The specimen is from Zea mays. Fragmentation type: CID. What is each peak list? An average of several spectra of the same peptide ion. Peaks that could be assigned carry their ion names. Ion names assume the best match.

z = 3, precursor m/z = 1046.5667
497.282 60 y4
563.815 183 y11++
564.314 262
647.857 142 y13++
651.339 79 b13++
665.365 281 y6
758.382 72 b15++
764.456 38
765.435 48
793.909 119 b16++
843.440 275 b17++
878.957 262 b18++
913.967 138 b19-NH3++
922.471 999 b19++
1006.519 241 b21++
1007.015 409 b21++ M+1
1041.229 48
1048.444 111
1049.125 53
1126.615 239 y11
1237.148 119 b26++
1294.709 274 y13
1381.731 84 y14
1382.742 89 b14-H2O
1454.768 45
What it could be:
1. ALEGARPDHLAVAVDAVASPAPPPAVPAPQPR [strong]
Modifications: none | Theoretical neutral mass: 3136.6782 Da | Explained intensity: 87% | Bond coverage: 9 of 31 | Order not shown by the fragments: A1-A13, V14-D15, P20-A21, P22-V26, P27-A28, P29-R32